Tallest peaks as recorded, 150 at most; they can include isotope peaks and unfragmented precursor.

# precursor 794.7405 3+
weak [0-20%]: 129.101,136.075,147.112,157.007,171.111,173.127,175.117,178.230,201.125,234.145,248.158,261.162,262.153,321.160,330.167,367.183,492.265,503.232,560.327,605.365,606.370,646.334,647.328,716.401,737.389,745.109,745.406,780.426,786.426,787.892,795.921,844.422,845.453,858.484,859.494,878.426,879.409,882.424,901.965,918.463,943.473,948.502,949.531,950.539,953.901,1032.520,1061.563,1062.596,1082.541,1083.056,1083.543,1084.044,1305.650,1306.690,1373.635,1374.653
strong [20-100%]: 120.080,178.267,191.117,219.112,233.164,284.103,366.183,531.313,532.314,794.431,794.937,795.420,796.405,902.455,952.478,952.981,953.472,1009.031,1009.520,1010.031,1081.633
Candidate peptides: {"FAFLTDLEDETNKLVDPSISK": "99%"}
Chemical formula: C107H168N24O37 | Precursor mass error: -0.2 ppm | Observed mass: 2381.200 Da | Order not shown by the fragments: F1-A2, E8-K13, P17-I19
Ions assigned:
  531.313 y5
  120.080 Imm-F
  219.112 b2
  191.117 a2
  952.478 y17^2
  952.981 y17^2 isotope
  366.183 b3
  532.314 y5 isotope
  1009.031 y18^2
  234.145 y2
  646.334 y6
  901.965 y16^2
  147.112 y1
  1082.541 y19^2
  858.484 y8
  844.422 y15^2
  745.406 y7
  129.101 y1-H2O
  787.892 y14^2
  859.494 y8 isotope
  330.167 LTD internal
  367.183 b3 isotope
  943.473 y17-H2O^2
  173.127 SI-CO internal
  201.125 SI internal

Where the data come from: The enzyme used for digestion was trypsin. Fragmentation method: HCD.